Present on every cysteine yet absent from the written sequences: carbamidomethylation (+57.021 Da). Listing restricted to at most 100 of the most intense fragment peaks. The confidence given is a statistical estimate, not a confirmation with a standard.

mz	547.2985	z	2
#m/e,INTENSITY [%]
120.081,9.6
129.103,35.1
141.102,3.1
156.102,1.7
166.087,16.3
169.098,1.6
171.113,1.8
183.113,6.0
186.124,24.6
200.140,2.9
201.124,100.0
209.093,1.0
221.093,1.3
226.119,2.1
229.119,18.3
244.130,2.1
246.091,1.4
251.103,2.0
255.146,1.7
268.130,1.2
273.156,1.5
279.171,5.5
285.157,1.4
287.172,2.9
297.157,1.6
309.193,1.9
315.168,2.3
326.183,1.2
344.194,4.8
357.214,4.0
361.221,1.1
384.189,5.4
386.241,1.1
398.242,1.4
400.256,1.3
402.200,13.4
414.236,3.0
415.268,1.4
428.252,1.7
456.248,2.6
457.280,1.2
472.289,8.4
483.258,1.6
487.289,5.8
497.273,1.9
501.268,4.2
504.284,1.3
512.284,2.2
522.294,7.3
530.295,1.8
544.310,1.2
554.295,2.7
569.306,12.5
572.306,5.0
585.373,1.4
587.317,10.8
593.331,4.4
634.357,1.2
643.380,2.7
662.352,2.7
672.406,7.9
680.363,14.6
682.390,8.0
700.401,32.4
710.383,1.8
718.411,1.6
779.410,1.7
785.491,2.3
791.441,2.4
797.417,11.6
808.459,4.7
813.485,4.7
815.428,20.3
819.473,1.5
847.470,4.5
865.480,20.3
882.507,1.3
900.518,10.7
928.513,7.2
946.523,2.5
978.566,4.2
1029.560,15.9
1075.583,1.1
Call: DLGKSAKDLF, 99%
Mods: none | Chemical formula: C49H80N12O16 | Calculated mass: 1092.5815 Da | Bond coverage: 9 of 9 | From protein: Probable voltage-dependent anion-selective channel (vdac-1, Q21752) | Protein positions: 8-17 | Measured neutral mass: 1092.582 Da
Identified fragments:
ion	m/z
immonium F	120.081
y1	166.087
internal-LG	171.113
internal-GK	186.124
internal-AK	200.140
a2	201.124
b2	229.119
internal-KD	244.130
internal-GKS-H2O	255.146
b3-H2O	268.130
internal-GKS	273.156
y2	279.171
internal-KSA	287.172
internal-AKD	315.168
internal-GKSA	344.194
internal-KDL	357.214
a4	386.241
internal-SAKD	402.200
b4	414.236
internal-KSAK	415.268
internal-AKDL	428.252
b9-NH3++	456.248
b5-H2O	483.258
b5	501.268
y4-H2O	504.284
y4	522.294
a6	544.310
b6-H2O	554.295
b6	572.306
y5	593.331
y6-H2O	662.352
a7	672.406
y6	680.363
b7-H2O	682.390
b7	700.401
b8-H2O	797.417
y7	808.459
b8	815.428
y8-H2O	847.470
y8	865.480
a9	900.518
b9	928.513
y9	978.566

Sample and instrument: Organism(s): Caenorhabditis elegans. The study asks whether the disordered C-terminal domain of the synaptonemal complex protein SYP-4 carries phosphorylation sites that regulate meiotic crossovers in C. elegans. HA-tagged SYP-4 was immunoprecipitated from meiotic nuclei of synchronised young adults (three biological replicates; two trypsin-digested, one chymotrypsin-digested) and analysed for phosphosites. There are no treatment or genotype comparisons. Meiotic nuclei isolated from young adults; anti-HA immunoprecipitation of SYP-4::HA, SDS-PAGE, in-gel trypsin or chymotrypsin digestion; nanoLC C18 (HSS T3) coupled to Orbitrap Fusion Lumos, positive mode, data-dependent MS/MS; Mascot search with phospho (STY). Conditions of this sample: strain: syp-4::ha(ie29); gfp::cosa-1(meIs8); genotype: HA-tagged SYP-4, GFP-tagged COSA-1; material: meiotic nuclei from germline; time: young adult (48 hours after L1); medium: peptone-enriched nematode growth medium with E. coli OP50; treatment: bait: anti-HA antibody (SYP-4::HA); extract: anti-HA immunoprecipitation, in-gel digestion. Protein cleavage by chymotrypsin.